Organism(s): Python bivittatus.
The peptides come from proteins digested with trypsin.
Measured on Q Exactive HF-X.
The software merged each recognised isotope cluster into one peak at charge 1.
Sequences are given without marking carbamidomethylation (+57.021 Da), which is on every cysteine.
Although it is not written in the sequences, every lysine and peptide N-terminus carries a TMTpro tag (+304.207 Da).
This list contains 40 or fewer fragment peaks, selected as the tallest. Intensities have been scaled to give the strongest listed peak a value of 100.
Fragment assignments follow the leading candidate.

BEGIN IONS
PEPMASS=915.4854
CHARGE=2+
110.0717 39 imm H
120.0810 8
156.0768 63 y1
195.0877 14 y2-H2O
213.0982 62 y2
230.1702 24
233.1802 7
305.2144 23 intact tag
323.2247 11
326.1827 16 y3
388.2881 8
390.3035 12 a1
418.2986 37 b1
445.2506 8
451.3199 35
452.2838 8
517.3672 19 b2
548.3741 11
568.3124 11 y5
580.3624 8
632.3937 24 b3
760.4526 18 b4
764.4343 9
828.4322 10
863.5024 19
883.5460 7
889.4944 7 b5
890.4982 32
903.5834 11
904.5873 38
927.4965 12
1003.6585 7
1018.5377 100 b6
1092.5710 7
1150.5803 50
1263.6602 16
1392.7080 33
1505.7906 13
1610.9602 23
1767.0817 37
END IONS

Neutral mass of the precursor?
Neutral mass: 1828.956 Da; formula: (m/z − 1.00728) × 2.

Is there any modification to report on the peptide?
No.

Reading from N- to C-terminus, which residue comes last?
Histidine (H).

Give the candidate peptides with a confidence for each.
  IVDQEEMLELIGH (99%)

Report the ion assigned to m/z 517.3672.
m/z 517.3672 represents b2, namely the first 2 residues (IV), charge 1+.